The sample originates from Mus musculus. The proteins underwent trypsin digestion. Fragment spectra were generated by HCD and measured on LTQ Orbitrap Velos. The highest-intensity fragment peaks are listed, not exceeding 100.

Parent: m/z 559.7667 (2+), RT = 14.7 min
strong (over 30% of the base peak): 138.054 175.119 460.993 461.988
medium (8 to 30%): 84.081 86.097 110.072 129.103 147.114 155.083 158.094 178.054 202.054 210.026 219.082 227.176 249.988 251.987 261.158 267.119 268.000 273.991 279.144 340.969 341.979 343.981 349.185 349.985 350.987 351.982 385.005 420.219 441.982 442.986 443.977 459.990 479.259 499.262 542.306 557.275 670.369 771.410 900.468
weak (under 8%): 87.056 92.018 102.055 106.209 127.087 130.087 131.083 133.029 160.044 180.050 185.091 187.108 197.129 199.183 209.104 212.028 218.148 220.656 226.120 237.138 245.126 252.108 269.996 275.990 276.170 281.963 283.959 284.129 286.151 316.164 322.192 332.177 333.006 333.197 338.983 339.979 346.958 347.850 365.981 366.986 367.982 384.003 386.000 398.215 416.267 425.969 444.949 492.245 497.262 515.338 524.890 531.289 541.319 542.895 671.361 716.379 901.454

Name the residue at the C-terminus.
Arginine, symbol R.

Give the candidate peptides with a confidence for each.
AM[Oxidation]ETLHASSR
ID confidence: very strong, 99%
Could also be: none in contention

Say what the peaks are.
  175.119 y(1)
  349.185 y(3)
  420.219 y(4)
  557.275 y(5)
  279.144 y(5)++
  670.369 y(6)
  771.410 y(7)
  900.468 y(8)
  219.082 b(2)
  158.094 y(1)-NH3
  245.126 y(2)-NH3
  155.083 b(2)-CH4SO
  86.097 Imm-L/I
  102.055 Imm-E
  110.072 Imm-H

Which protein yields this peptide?
Gamma-aminobutyric acid type B receptor subunit 2 (Gabbr2, Q80T41), residues 371 to 380.